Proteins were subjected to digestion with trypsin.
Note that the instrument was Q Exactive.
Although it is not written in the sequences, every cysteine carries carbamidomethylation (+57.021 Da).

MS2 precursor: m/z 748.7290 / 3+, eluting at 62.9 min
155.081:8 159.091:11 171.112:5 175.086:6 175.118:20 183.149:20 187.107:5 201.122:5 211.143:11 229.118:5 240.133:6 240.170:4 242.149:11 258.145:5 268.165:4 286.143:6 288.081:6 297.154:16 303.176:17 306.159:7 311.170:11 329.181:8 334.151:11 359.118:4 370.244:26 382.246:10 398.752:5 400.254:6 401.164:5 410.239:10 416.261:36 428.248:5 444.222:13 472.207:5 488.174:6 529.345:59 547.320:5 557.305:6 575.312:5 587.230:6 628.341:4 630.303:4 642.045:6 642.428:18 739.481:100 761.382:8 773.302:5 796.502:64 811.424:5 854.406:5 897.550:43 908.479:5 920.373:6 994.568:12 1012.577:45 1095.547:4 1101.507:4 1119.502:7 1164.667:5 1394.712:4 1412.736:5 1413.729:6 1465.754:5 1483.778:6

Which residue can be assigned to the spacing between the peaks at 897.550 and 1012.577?
Here the gap is 115.027, a match for aspartate (D) with its residue mass of 115.027.

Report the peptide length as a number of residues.
21 amino acid residues.

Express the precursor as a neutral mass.
Taking the proton mass 1.00728 off the m/z and then multiplying by 3 gives 2243.165 Da.

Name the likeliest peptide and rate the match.
AGLSVFWADDGLDTGPILLQR (confident)

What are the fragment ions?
[(175.118, "y1 +R"), (303.176, "y2 +Q"), (416.261, "y3 +L"), (529.345, "y4 +L"), (642.428, "y5 +I"), (739.481, "y6 +P"), (370.244, "y6^2"), (796.502, "y7 +G"), (398.752, "y7^2"), (897.550, "y8 +T"), (1012.577, "y9 +D"), (1412.736, "y13"), (1483.778, "y14 +A"), (242.149, "b3 +AGL"), (329.181, "b4 +S"), (428.248, "b5 +V"), (575.312, "b6 +F"), (1119.502, "b11"), (994.568, "y9-H2O"), (1164.667, "y11-H2O"), (1394.712, "y13-H2O"), (1465.754, "y14-H2O"), (311.170, "b4-H2O"), (410.239, "b5-H2O"), (557.305, "b6-H2O"), (1101.507, "b11-H2O"), (400.254, "a5"), (547.320, "a6"), (155.081, "internal GP"), (171.112, "internal GL"), (183.149, "internal PI-CO"), (187.107, "internal SV"), (201.122, "internal LS"), (211.143, "internal PI"), (229.118, "internal LD"), (240.133, "internal GLS-H2O"), (258.145, "internal GLS"), (268.165, "internal GPI"), (288.081, "internal DDG"), (306.159, "internal FW-CO"), (334.151, "internal FW"), (359.118, "internal ADDG"), (401.164, "internal DDGL"), (488.174, "internal WADD"), (159.091, "imm(W)"), (1413.729, "y13+i")]

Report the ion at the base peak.
m/z 739.481 is due to y6, that is, the last 6 residues (PILLQR), charge 1+.

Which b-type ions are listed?
b3, b4, b5, b6 and b11.

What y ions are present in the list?
y1, y2, y3, y4, y5, y6, y7, y8, y9, y13 and y14.

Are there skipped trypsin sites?
Missed cleavages: none.